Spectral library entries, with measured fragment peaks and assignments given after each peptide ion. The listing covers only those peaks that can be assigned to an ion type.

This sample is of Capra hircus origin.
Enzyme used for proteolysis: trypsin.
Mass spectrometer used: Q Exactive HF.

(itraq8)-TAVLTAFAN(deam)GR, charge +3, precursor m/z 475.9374
145.098	14	internal TA-CO
158.093	12	y1-NH3
173.093	7	internal TA
175.119	22	y1
191.118	8	internal AF-CO
215.115	7	y2-NH3
219.114	6	internal AF
232.141	100	y2
305.212	5	tag ion
330.141	12	y3-NH3
347.166	28	y3
401.180	7	y4-NH3
418.208	22	y4
449.301	8	a2
459.285	17	b2-H2O
548.364	13	a3
565.274	26	y5
576.361	57	b3
636.310	11	y6
689.449	10	b4
737.358	12	y7
772.487	10	b5-H2O
Probability correct: 99%

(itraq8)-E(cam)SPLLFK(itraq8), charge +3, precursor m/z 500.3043
183.149	22	internal PL-CO
211.144	13	internal PL
305.208	7	tag ion
451.314	64	y1
463.278	12	a1
491.272	58	b1
550.305	37	a2
560.294	78	b2-H2O
578.304	90	b2
598.382	48	y2
711.467	13	y3
760.445	100	a4
788.441	47	b4
873.530	28	a5
901.522	7	b5
Probability correct: 90%

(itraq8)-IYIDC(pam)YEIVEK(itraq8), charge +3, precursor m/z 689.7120
102.055	12	immonium E
136.076	100	immonium Y
305.208	34	tag ion
390.299	9	a1
418.293	60	b1
451.315	34	y1
562.348	13	y2-H2O
580.356	35	y2
581.356	55	b2
679.426	28	y3
694.441	18	b3
792.511	8	y4
809.465	46	b4
955.516	7	a5
983.515	17	b5
1146.572	7	b6
1275.617	16	b7
Probability correct: 90%

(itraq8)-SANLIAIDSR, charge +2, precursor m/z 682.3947
158.093	10	y1-NH3
175.119	34	y1
245.125	8	y2-NH3
262.151	100	y2
305.209	11	tag ion
392.240	9	b1
561.295	8	y5
577.320	21	b3
662.409	6	a4
674.381	6	y6
690.408	19	b4
874.520	7	b6
972.546	12	y9
Probability correct: 99%

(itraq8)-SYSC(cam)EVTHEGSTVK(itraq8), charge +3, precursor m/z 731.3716
102.055	15	immonium E
110.071	100	immonium H
136.075	6	immonium Y
267.109	7	internal HE
305.210	7	tag ion
392.241	13	b1
451.316	28	y1
550.383	7	y2
555.305	11	b2
642.334	10	b3
795.485	14	y5
802.367	6	b4
903.418	11	a5
924.513	10	y6
931.414	32	b5
1030.480	12	b6
1113.509	8	b7-H2O
1131.520	12	b7
Probability correct: 99%

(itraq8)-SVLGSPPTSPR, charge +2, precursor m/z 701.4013
175.119	38	y1
255.146	33	y2-NH3
272.172	36	y2
305.210	18	tag ion
383.193	30	internal SPPT
392.241	100	b1
463.311	25	a2
473.300	30	b2-H2O
491.308	49	b2
557.306	23	y5
637.331	49	y6-NH3
654.358	73	y6
661.409	20	b4
730.435	21	b5-H2O
748.448	25	b5
798.404	45	y8
911.499	42	y9
Probability correct: 99%